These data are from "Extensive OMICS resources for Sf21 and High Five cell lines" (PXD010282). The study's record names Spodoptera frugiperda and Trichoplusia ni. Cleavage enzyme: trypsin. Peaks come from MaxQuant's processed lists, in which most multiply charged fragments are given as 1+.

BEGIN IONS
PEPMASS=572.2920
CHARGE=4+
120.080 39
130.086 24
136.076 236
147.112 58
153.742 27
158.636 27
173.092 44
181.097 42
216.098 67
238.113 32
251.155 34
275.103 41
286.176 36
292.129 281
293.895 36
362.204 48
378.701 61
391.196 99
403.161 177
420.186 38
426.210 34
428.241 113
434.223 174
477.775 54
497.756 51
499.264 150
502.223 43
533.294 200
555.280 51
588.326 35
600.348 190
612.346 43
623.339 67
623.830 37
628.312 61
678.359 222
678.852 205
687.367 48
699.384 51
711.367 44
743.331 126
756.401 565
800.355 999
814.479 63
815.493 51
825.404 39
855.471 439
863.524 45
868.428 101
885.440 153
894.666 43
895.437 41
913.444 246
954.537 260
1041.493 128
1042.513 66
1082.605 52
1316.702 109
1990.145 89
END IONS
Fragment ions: y1 (147.112); y3 (362.204); y4 (499.264); y5 (612.346); y6 (699.384); y7 (756.401); y7(2+) (378.701); y8 (855.471); y8(2+) (428.241); y9 (954.537); y9(2+) (477.775); y10 (1082.605); y11(2+) (623.339); y12(2+) (687.367); b5 (628.312); b6 (743.331); b7 (800.355); b8 (913.444); b9 (1041.493); y1-NH3 (130.086); y3-NH3(2+) (173.092); y10-NH3(2+) (533.294); y12-H2O(2+) (678.359); y12-NH3(2+) (678.852); b8-H2O (895.437); b16-H2O(2+) (885.440); int NT (216.098); int QY (292.129); int YQV (391.196); int QYQ (420.186); imm(Y) (136.076)
Sequence: LRENDDGLQYQVVGSLHNTK
Certainty: secure
Mass error: -0.5 ppm; Share of listed intensity explained: 75%; Bond coverage: 14 of 19; Neutral mass: 2285.139 Da; Residues the ladder does not order: L1-D5, N18-T19